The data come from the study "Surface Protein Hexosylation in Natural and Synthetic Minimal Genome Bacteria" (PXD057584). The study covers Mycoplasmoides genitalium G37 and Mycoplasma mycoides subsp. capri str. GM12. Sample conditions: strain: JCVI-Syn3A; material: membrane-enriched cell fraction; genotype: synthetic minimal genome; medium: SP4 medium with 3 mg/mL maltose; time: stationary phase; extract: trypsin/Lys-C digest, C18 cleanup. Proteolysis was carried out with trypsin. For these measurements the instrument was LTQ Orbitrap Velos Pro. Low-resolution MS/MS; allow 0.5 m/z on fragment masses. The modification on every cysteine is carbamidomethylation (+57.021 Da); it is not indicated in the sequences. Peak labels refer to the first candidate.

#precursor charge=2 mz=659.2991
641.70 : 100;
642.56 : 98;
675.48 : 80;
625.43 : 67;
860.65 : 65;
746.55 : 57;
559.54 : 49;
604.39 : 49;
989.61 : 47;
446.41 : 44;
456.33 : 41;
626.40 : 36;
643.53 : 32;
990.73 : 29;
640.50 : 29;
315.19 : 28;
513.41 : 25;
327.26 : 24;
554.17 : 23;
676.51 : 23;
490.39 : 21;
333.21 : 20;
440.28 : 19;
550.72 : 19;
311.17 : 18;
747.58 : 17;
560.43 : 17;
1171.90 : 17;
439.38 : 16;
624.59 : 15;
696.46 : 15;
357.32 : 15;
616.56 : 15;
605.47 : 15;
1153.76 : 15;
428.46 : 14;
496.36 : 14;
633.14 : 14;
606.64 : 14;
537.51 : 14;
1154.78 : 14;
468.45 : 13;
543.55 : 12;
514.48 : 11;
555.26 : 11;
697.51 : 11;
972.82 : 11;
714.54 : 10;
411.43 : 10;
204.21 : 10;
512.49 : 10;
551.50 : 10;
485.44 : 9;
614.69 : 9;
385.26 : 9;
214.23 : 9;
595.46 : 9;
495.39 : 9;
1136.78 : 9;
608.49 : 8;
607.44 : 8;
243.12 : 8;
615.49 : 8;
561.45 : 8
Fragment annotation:
| m/z | ion |
|---|---|
| 490.39 | y(4) |
| 604.39 | y(5) +N |
| 675.48 | y(6) +A |
| 746.55 | y(7) +A |
| 860.65 | y(8) +N |
| 989.61 | y(9) +E |
| 495.39 | y(9)^2 |
| 559.54 | y(10)^2 +Q |
| 714.54 | b(7) |
| 357.32 | y(3)-H2O |
| 311.17 | b(3)-H2O |
| 440.28 | b(4)-H2O |
| 625.43 | b(6)-H2O |
| 696.46 | b(7)-H2O |
| 605.47 | y(5) iso1 |
| 626.40 | b(6)-H2O iso1 |
| 676.51 | y(6) iso1 |
| 747.58 | y(7) iso1 |
| 990.73 | y(9) iso1 |
What it could be:
#1 EAQENAANDEVK: 99%
Calculated mass: 1316.5844 Da
Explained intensity: 43%
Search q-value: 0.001
Protein: Chaperone protein DnaK (dnaK, Q6MT06)
Location: 490-501
Stretches of unproven order: E1-A2, D9-K12